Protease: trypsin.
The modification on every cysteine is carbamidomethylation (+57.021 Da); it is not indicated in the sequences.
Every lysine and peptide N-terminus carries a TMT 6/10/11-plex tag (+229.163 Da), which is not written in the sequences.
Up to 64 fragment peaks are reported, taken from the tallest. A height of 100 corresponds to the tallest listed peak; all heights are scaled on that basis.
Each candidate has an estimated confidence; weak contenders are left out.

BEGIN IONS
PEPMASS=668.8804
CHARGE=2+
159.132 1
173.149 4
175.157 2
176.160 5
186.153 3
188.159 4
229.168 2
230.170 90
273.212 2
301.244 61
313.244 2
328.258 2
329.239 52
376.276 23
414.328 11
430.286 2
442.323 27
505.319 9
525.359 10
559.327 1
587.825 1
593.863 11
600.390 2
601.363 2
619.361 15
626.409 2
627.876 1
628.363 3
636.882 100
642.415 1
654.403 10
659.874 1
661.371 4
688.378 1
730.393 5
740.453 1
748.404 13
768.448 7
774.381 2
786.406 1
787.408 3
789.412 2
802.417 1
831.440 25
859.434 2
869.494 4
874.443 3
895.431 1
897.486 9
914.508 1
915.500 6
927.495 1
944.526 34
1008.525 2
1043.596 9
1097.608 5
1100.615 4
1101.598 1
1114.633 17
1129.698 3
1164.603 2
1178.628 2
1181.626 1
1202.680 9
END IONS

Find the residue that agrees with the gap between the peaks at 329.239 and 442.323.
The gap comes to 113.084. The residue that fits is leucine or isoleucine (L/I), residue mass 113.084.

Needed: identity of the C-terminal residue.
Residue: lysine (K).

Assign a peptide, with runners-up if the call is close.
VLM[Oxidation]ENEK
Est. probability: 99%
Competing matches: none

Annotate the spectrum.
| m/z | ion |
|---|---|
| 230.170 | tag ion |
| 301.244 | a1 |
| 329.239 | b1 |
| 376.276 | y1 |
| 414.328 | a2 |
| 442.323 | b2 |
| 505.319 | y2 |
| 525.359 | b3-CH4SO |
| 619.361 | y3 |
| 636.882 | precursor-CH4SO++ |
| 654.403 | b4-CH4SO |
| 659.874 | precursor-H2O++ |
| 730.393 | y4-H2O |
| 748.404 | y4 |
| 768.448 | b5-CH4SO |
| 831.440 | y5-CH4SO |
| 897.486 | b6-CH4SO |
| 944.526 | y6-CH4SO |
| 1008.525 | y6 |